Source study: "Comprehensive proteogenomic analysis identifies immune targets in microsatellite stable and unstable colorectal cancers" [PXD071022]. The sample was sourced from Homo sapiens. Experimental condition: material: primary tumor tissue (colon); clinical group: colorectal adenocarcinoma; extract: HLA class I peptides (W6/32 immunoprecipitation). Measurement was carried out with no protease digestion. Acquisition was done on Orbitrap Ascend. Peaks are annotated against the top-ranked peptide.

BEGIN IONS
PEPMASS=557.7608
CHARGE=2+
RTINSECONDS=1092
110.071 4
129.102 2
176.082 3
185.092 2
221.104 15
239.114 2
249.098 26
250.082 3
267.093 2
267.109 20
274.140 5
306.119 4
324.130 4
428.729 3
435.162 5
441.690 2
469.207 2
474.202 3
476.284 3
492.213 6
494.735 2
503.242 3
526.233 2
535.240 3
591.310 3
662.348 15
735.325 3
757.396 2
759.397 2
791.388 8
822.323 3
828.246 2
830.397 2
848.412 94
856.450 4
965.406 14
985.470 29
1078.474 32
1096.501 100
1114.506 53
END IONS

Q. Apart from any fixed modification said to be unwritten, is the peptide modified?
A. No, none.

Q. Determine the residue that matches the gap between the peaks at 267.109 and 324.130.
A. Difference 57.021, in line with glycine (G) (residue mass 57.021).

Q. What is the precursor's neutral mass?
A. The expression (m/z − 1.00728) × 2 evaluates to 1113.507 Da.

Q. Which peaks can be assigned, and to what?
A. 110.071 -> immonium H | 239.114 -> a2 | 249.098 -> b2-H2O | 267.109 -> b2 | 306.119 -> b3-H2O | 324.130 -> b3 | 435.162 -> b4-H2O | 441.690 -> b8^2 | 476.284 -> y4 | 492.213 -> b9^2 | 591.310 -> y5 | 662.348 -> y6 | 791.388 -> y7 | 830.397 -> y8-H2O | 848.412 -> y8 | 965.406 -> b9-H2O | 985.470 -> y9 | 1114.506 -> parent

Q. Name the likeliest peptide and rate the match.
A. EHGEADRSTL
Estimated confidence: near certain

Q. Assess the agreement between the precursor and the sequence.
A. Calculated m/z 557.7598 implies an error of +1.8 ppm.

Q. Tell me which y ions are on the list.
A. y4, y5, y6, y7, y8 and y9.

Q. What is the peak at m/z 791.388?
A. m/z 791.388 is due to y7, that is, the last 7 residues (EADRSTL), charge 1+.

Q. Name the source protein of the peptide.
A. Probable splicing factor YJU2B (YJU2B, P13994), residues 150 to 159.